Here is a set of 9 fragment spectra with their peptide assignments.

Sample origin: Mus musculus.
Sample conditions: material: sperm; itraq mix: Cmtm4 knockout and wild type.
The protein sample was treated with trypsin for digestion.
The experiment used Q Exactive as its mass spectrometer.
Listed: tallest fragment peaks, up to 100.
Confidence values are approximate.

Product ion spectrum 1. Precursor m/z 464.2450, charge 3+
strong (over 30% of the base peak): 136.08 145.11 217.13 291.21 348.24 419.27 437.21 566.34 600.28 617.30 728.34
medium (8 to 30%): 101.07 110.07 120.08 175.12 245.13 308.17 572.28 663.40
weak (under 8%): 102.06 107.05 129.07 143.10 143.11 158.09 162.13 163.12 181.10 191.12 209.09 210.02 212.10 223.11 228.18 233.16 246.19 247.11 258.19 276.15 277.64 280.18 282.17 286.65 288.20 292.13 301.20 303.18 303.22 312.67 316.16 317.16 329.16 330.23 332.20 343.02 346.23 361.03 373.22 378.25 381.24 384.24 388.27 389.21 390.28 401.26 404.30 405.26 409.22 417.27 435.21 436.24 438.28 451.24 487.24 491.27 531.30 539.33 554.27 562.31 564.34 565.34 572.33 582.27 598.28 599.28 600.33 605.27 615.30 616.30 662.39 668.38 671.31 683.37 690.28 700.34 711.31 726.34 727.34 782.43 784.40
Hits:
- [iTRAQ4plex]-YEYQPFAGK[iTRAQ4plex], confident
Fragment assignments: imm. Q = 101.07; imm. E = 102.06; imm. F = 120.08; int AG = 129.07; imm. Y = 136.08; intact tag = 145.11; int PF-CO = 217.13; int PF = 245.13; a1+ = 280.18; y1+ = 291.21; int YQ = 292.13; b1+ = 308.17; int PFA = 316.16; y2-H2O+ = 330.23; y5++ = 332.20; y2+ = 348.24; y3-H2O+ = 401.26; a2+ = 409.22; y3+ = 419.27; b2+ = 437.21; y4+ = 566.34; a3+ = 572.28; b3-H2O+ = 582.27; b3+ = 600.28; y5+ = 663.40; a4+ = 700.34; b4-NH3+ = 711.31; b4+ = 728.34

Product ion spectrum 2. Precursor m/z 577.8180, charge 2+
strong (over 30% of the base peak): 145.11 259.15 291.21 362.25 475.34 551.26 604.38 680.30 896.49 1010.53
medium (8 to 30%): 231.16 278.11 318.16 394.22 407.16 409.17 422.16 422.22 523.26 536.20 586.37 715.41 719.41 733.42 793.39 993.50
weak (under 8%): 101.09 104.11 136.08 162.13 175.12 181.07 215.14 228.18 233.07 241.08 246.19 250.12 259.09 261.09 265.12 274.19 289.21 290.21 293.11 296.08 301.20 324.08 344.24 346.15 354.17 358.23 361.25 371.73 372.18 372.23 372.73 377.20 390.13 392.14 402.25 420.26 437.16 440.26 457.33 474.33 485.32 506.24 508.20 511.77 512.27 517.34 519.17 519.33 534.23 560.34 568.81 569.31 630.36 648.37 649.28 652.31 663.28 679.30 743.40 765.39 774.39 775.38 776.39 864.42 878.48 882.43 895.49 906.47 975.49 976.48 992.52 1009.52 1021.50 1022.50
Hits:
- [iTRAQ4plex]-NYEEIAK[iTRAQ4plex], confident
Fragment assignments: imm. Y = 136.08; intact tag = 145.11; a1+ = 231.16; int EE-H2O = 241.08; int EE = 259.09; b1+ = 259.15; int YE-CO = 265.12; y1-NH3+ = 274.19; y1+ = 291.21; int YE = 293.11; y2-H2O+ = 344.24; int EEI-H2O = 354.17; y2+ = 362.25; int EEI = 372.18; a2+ = 394.22; int YEE = 422.16; b2+ = 422.22; y3-H2O+ = 457.33; y3+ = 475.34; a3+ = 523.26; b3-NH3+ = 534.23; b3+ = 551.26; parent-H2O++ = 568.81; parent-NH3++ = 569.31; y4-H2O+ = 586.37; y4+ = 604.38; a4+ = 652.31; b4-NH3+ = 663.28; b4+ = 680.30; y5-H2O+ = 715.41; y5+ = 733.42; a5+ = 765.39; b5-H2O+ = 775.38; b5+ = 793.39; b6+ = 864.42; y6-H2O+ = 878.48; y6+ = 896.49

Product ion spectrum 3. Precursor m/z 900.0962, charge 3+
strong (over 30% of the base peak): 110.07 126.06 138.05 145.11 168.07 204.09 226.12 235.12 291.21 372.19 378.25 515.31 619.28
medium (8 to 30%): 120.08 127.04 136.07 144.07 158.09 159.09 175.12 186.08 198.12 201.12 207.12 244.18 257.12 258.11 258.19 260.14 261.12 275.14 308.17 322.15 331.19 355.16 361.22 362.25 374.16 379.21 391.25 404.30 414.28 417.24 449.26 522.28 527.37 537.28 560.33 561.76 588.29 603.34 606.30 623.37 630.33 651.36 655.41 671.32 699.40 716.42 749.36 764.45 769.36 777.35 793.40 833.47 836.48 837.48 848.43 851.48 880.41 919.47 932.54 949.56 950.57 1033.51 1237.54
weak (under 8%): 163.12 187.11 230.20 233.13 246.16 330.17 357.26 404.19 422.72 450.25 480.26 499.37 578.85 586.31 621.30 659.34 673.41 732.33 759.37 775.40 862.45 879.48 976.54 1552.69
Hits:
- [iTRAQ4plex]-DALRDEYDDLSDLNAVQMESVR, fairly confident
Fragment assignments: imm. Y = 136.07; intact tag = 145.11; y1-NH3+ = 158.09; y1+ = 175.12; b1+ = 260.14; y3+ = 361.22; b6++ = 422.72; b8++ = 561.76; b9++ = 619.28; y5+ = 621.30; y6-NH3+ = 732.33; y6+ = 749.36; y7+ = 848.43; y8+ = 919.47; y9+ = 1033.51; b9+ = 1237.54; b12+ = 1552.69

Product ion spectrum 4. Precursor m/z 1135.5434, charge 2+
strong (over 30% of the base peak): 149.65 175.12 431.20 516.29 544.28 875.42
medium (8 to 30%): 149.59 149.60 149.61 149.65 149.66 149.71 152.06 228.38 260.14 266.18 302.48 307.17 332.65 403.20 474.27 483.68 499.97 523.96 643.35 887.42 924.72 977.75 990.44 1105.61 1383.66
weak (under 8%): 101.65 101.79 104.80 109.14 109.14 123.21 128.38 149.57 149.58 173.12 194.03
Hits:
- [iTRAQ4plex]-DGNLVEDFVFDGGTGEIADR, fairly confident
Fragment assignments: y1+ = 175.12; b1+ = 260.14; a3+ = 403.20; b3+ = 431.20; y4+ = 474.27; a4+ = 516.29; b4+ = 544.28; b5+ = 643.35; y9+ = 875.42; b7+ = 887.42; y10+ = 990.44; y13+ = 1383.66

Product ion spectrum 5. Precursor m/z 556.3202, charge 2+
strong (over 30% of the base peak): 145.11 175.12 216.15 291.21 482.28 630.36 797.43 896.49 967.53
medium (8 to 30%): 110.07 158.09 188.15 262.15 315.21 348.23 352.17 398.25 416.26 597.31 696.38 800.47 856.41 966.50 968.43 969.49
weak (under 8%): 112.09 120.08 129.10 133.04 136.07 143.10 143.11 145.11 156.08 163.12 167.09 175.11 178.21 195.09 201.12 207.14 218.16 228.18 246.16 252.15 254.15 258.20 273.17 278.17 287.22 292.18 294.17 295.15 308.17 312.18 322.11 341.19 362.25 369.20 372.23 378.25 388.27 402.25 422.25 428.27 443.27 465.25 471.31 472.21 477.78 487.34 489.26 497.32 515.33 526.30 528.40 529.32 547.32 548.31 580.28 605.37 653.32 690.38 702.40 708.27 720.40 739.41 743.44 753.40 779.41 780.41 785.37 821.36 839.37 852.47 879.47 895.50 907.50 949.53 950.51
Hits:
- [iTRAQ4plex]-AVTVDLGHR, confident
Fragment assignments: imm. H = 110.07; imm. R-NH3 = 112.09; intact tag = 145.11; y1-NH3+ = 158.09; int GH-CO = 167.09; y1+ = 175.12; a1+ = 188.15; int GH = 195.09; int VT = 201.12; b1+ = 216.15; a2+ = 287.22; y2-H2O+ = 294.17; y2-NH3+ = 295.15; int LGH = 308.17; y2+ = 312.18; b2+ = 315.21; y3-NH3+ = 352.17; y3+ = 369.20; a3+ = 388.27; b3-H2O+ = 398.25; b3+ = 416.26; y4-NH3+ = 465.25; y4+ = 482.28; a4+ = 487.34; b4-H2O+ = 497.32; b4+ = 515.33; parent-H2O++ = 547.32; y5-NH3+ = 580.28; y5+ = 597.31; b5+ = 630.36; y6+ = 696.38; b6+ = 743.44; y7-H2O+ = 779.41; y7-NH3+ = 780.41; y7+ = 797.43; b7+ = 800.47; y8-NH3+ = 879.47; y8+ = 896.49

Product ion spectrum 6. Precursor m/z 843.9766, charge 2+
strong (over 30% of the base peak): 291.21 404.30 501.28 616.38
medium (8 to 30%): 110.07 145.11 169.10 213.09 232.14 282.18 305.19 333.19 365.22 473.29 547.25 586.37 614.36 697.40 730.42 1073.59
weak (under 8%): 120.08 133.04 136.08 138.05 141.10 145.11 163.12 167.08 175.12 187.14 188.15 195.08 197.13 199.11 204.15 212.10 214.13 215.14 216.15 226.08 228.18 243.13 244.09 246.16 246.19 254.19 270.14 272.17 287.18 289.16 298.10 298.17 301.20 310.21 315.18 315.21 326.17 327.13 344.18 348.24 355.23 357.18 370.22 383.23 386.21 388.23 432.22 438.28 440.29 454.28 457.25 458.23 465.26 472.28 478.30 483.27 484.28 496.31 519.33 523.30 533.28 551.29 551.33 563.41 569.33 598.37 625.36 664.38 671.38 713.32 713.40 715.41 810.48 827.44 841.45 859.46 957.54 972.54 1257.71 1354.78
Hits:
- [iTRAQ4plex]-STPAITLENPDIK[iTRAQ4plex], confident
Fragment assignments: int PA-CO = 141.10; intact tag = 145.11; int PA = 169.10; int IT-CO = 187.14; int IT-H2O = 197.13; int TP = 199.11; a1+ = 204.15; int NP = 212.10; int PD = 213.09; int IT = 215.14; int EN-H2O = 226.08; b1+ = 232.14; int LE = 243.13; int EN = 244.09; int TPA = 270.14; int PAI = 282.18; y1+ = 291.21; a2+ = 305.19; b2-H2O+ = 315.18; int PDI = 326.17; int NPD = 327.13; b2+ = 333.19; int TLE = 344.18; int LEN = 357.18; int TPAI = 383.23; y2+ = 404.30; int TLEN = 458.23; a4+ = 473.29; b4-H2O+ = 483.27; int PAITL = 496.31; b4+ = 501.28; y3+ = 519.33; a5+ = 586.37; y4-H2O+ = 598.37; b5+ = 614.36; y4+ = 616.38; int PAITLE = 625.36; b6-H2O+ = 697.40; y5-NH3+ = 713.40; b6+ = 715.41; y5+ = 730.42; b7-H2O+ = 810.48; y6-H2O+ = 841.45; y6+ = 859.46; b8+ = 957.54; y7+ = 972.54; y8+ = 1073.59; y10+ = 1257.71; y11+ = 1354.78

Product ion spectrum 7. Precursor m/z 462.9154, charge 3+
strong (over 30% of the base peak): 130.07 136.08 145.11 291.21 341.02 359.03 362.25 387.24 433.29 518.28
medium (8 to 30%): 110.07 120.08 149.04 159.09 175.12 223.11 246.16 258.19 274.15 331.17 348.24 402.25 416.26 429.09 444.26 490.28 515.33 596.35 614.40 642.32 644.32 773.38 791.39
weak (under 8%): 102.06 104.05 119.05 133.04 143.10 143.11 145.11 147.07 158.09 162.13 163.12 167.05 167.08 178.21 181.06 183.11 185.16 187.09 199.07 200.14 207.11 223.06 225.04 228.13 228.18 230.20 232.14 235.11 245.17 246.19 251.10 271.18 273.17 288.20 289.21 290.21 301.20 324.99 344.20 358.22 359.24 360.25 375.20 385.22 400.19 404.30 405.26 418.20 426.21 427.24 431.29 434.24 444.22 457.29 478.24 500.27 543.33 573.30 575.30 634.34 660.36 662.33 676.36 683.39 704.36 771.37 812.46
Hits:
- [iTRAQ4plex]-IEMWSYAAK[iTRAQ4plex], confident
Fragment assignments: imm. E = 102.06; imm. M = 104.05; imm. Y = 136.08; intact tag = 145.11; imm. W = 159.09; int YA-CO = 207.11; int SY-CO = 223.11; a1+ = 230.20; int YA = 235.11; int SY = 251.10; b1+ = 258.19; y1+ = 291.21; a2+ = 359.24; y2+ = 362.25; b2+ = 387.24; y3-NH3+ = 416.26; y3+ = 433.29; a3+ = 490.28; b3-H2O+ = 500.27; b3+ = 518.28; y4+ = 596.35; a4+ = 676.36; y5+ = 683.39; b4+ = 704.36; b5-H2O+ = 773.38; b5+ = 791.39

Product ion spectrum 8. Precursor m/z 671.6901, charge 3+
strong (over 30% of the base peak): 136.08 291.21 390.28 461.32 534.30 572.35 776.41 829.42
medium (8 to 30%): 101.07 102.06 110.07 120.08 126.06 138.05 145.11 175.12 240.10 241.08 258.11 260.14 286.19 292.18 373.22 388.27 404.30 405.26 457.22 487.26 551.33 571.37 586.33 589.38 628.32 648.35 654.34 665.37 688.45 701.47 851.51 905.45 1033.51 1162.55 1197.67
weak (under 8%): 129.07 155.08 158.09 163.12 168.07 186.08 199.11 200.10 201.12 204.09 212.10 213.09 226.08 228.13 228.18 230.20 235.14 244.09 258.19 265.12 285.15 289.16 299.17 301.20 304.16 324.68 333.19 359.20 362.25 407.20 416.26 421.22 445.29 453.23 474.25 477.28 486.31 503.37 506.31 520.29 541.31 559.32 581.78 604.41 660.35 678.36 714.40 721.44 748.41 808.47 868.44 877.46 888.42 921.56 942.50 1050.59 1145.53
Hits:
- [iTRAQ4plex]-FLENQEQEYVQAVK[iTRAQ4plex], confident
Fragment assignments: imm. Q = 101.07; imm. E = 102.06; imm. F = 120.08; imm. Y = 136.08; intact tag = 145.11; int QA = 200.10; int EN-H2O = 226.08; int VQ = 228.13; int QE-H2O = 240.10; int EN = 244.09; int QE = 258.11; y1+ = 291.21; b1+ = 292.18; int VQA = 299.17; y2+ = 390.28; b2+ = 405.26; y3+ = 461.32; a3+ = 506.31; b3+ = 534.30; y4-H2O+ = 571.37; y4-NH3+ = 572.35; y4+ = 589.38; b4+ = 648.35; y5+ = 688.45; a5+ = 748.41; b5+ = 776.41; y6+ = 851.51; a6+ = 877.46; b6-NH3+ = 888.42; b6+ = 905.45; b7+ = 1033.51; b8-NH3+ = 1145.53; b8+ = 1162.55

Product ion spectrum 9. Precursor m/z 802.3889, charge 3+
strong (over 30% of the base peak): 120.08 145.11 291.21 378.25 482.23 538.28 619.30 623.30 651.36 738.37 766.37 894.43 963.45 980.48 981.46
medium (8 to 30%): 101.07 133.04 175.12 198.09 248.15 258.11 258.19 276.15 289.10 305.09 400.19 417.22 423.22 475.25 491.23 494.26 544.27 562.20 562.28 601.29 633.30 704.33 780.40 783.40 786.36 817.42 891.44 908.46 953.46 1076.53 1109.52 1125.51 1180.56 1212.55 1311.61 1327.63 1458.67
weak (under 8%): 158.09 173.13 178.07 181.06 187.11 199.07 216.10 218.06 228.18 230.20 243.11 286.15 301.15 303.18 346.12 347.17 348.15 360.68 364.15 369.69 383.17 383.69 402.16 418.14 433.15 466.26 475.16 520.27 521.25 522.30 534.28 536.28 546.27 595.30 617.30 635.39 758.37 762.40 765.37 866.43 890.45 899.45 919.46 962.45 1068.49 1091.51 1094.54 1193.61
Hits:
- [iTRAQ4plex]-LC[Carbamidomethyl]GSGFQSIVSGC[Carbamidomethyl]QEIC[Carbamidomethyl]SK[iTRAQ4plex], confident
Fragment assignments: imm. Q = 101.07; imm. F = 120.08; imm. C(cam) = 133.04; intact tag = 145.11; int VS = 187.11; int QS-H2O = 198.09; int QS = 216.10; int C[Carbamidomethyl]G = 218.06; a1+ = 230.20; int QE = 258.11; b1+ = 258.19; int C[Carbamidomethyl]Q = 289.10; y1+ = 291.21; int C[Carbamidomethyl]GS = 305.09; int GC[Carbamidomethyl]Q = 346.12; y2+ = 378.25; int C[Carbamidomethyl]QE = 418.14; int SGC[Carbamidomethyl]Q = 433.15; int GC[Carbamidomethyl]QE = 475.16; b3+ = 475.25; y3-H2O+ = 520.27; y3-NH3+ = 521.25; a4+ = 534.28; y3+ = 538.28; b4-H2O+ = 544.27; b4+ = 562.28; b5-H2O+ = 601.29; b5+ = 619.30; y4+ = 651.36; a6+ = 738.37; y5-H2O+ = 762.40; b6+ = 766.37; y5+ = 780.40; a7+ = 866.43; y6-H2O+ = 890.45; y6-NH3+ = 891.44; b7+ = 894.43; y6+ = 908.46; a8+ = 953.46; b8-H2O+ = 963.45; b8+ = 981.46; y7+ = 1068.49; b9-H2O+ = 1076.53; b9+ = 1094.54; y8+ = 1125.51; b10+ = 1193.61; y9+ = 1212.55; y10+ = 1311.61